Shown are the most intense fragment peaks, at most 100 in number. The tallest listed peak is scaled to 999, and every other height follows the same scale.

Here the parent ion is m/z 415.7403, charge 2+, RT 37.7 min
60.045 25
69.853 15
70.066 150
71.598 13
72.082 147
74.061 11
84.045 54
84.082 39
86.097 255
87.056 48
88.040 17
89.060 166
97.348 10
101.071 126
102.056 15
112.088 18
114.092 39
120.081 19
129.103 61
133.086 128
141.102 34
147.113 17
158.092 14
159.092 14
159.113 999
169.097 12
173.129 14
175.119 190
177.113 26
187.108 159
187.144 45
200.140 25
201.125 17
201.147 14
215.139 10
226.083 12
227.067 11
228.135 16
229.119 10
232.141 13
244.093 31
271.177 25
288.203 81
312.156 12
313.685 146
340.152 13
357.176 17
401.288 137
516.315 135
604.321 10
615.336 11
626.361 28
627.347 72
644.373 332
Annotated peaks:
- y1 +R, 175.12
- y2 +L, 288.20
- y3 +I, 401.29
- y4 +D, 516.32
- y5 +Q, 644.37
- b2 +SV, 187.11
- y1-NH3, 158.09
- y2-NH3, 271.18
- y5-H2O, 626.36
- y5-NH3, 627.35
- y5-H2O^2+, 313.69
- b2-H2O, 169.10
- a1, 60.05
- a2, 159.11
- int(VQ-CO), 200.14
- int(DI-CO), 201.13
- int(VQ), 228.14
- int(DI), 229.12
- int(QD), 244.09
- int(QDI), 357.18
- immonium V, 72.08
- immonium Q-NH3, 84.05
- immonium L/I, 86.10
- immonium D, 88.04
- immonium Q, 101.07
- immonium R-NH3, 112.09
Assignment: SVQDILR (prob. 0.99)
Modified residues: none
Molecular formula: C35H63N11O12
Calculated monoisotopic mass: 829.4658 Da
Cleavages seen: 5 of 6
Protein match: Uncharacterized protein (Moth_0317, Q2RLN8)
Position in protein: 60-66
Taxon: Moorella thermoacetica
Observed mass: 829.466 Da

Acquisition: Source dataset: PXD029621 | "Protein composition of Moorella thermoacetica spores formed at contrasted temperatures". This one is from Moorella thermoacetica ATCC 39073. Sample details: strain: ATCC 39073; material: spores; treatment: sporulation at 55 °C; medium: meat liver agar; extract: total spore protein extract. Cleavage enzyme: trypsin. Precursors were fragmented using HCD; instrument: Exactive Plus.